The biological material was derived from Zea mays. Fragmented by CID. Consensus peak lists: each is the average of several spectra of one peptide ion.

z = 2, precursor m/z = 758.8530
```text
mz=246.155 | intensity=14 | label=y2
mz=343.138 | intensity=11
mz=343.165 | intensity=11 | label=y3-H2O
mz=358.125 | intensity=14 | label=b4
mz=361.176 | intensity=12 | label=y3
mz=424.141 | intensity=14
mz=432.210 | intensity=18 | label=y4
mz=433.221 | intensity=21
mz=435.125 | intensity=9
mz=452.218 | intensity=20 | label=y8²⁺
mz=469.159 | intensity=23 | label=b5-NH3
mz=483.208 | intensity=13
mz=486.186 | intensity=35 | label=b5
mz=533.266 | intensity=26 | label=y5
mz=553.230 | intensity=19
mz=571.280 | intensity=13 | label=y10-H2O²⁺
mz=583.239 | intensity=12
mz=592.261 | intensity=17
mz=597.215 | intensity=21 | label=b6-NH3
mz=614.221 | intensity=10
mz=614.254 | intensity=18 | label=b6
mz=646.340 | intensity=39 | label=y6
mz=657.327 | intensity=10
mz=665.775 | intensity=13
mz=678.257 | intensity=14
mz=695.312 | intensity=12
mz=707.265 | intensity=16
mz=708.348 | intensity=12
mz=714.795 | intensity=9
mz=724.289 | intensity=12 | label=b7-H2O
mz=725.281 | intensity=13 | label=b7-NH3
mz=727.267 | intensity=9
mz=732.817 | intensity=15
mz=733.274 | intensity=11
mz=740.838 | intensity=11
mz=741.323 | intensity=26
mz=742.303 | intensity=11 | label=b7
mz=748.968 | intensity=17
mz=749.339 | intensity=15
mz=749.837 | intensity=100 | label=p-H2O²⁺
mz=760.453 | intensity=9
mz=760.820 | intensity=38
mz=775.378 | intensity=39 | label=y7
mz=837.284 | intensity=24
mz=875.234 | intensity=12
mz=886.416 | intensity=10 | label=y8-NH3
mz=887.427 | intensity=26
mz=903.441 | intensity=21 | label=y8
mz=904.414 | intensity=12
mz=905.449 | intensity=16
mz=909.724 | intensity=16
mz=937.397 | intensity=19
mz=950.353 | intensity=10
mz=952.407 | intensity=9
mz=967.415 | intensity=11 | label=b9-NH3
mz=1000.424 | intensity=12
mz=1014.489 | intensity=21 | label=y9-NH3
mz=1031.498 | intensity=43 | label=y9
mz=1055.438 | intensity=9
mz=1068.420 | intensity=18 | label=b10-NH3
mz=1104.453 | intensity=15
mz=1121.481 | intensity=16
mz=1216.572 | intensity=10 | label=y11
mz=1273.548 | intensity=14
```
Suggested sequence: QGDGQQQELTADAR
Probability correct: 99%
Theoretical neutral mass: 1515.6914 Da; Intensity explained: 50%; Order not fixed by the main ion series: Q1-D3, A13-R14